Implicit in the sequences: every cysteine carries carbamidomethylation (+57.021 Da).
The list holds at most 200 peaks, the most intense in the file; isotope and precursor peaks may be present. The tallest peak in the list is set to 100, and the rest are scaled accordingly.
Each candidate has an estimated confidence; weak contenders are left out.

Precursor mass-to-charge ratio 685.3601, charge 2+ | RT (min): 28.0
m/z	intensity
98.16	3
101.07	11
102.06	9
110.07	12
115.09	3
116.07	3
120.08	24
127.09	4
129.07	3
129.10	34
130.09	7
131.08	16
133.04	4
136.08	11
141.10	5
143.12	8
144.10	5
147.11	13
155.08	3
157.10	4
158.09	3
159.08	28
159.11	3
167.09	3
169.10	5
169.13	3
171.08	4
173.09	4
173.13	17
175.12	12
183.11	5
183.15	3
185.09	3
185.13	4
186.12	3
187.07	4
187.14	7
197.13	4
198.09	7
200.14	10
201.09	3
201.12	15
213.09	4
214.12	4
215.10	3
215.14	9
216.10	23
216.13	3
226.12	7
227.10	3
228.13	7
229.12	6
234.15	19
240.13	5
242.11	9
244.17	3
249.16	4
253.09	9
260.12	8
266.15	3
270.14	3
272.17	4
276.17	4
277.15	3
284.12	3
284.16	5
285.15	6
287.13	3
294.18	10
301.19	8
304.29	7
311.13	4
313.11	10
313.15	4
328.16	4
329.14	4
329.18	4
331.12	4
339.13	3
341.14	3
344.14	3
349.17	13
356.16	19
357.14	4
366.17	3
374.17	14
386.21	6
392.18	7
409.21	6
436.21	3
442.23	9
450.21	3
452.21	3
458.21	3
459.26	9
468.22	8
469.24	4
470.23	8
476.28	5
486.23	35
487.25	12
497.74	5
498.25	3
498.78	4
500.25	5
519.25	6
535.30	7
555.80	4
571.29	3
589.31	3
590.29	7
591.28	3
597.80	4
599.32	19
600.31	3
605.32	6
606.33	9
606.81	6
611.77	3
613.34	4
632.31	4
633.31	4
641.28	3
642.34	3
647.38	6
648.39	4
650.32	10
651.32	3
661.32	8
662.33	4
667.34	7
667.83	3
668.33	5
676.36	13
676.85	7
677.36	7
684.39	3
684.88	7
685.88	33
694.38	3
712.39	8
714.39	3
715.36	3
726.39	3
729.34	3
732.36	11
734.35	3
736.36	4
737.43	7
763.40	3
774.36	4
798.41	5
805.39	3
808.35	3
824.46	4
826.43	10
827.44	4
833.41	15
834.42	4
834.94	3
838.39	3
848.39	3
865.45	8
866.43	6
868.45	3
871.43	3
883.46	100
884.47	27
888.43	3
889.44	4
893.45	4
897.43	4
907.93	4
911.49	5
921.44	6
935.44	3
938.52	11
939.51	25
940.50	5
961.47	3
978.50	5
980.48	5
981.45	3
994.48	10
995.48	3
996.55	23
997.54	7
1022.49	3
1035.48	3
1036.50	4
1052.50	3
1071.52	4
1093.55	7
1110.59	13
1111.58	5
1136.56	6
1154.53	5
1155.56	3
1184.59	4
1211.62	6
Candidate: SATNIGNLLHDSK
How sure: confident, 99%
Calculated monoisotopic mass: 1368.6997 Da
Share of listed intensity explained: 45%
Protein's organism: Toxoplasma gondii
Residues whose order the peaks leave open: S1-A2
Fragment annotation: 883.46 -> y8, 486.23 -> y4, 129.10 -> y1-H2O, 159.08 -> b2, 884.47 -> y8 iso1, 216.10 -> internal TN, 996.55 -> y9, 356.16 -> b4-H2O, 234.15 -> y2, 599.32 -> y5, 131.08 -> a2, 374.17 -> b4, 147.11 -> y1, 349.17 -> y3, 1110.59 -> y10, 676.36 -> precursor-H2O++, 110.07 -> imm. H, 487.25 -> b5, 826.43 -> y7, 200.14 -> internal NI-CO, 606.33 -> y11++, 442.23 -> y8++, 253.09 -> internal HD, 242.11 -> b3-H2O, 260.12 -> b3, 470.23 -> b5-NH3, 865.45 -> y8-H2O, 712.39 -> y6, 468.22 -> y4-H2O, 1093.55 -> y10-NH3, 228.13 -> internal NI, 676.85 -> precursor-NH3++, 130.09 -> y1-NH3, 198.09 -> internal TN-H2O, 866.43 -> y8-NH3, 285.15 -> internal NIG, 1136.56 -> b11, 1211.62 -> y11, 469.24 -> b5-H2O, 555.80 -> y10++, 827.44 -> y7 iso1, 498.78 -> y9++, 597.80 -> y11-NH3++, 173.09 -> internal AT, 357.14 -> b4-NH3, 329.18 -> internal TNI, 366.17 -> internal LHD, 216.13 -> y2-H2O, 641.28 -> b7-NH3, 155.08 -> internal AT-H2O, 287.13 -> internal ATN, 694.38 -> y6-H2O

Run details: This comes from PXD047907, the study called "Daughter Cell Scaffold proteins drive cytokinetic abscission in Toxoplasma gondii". Biological source: Toxoplasma gondii GT1. Sample conditions: material: tachyzoites. Cleaved with trypsin. The measurements were made on Q Exactive.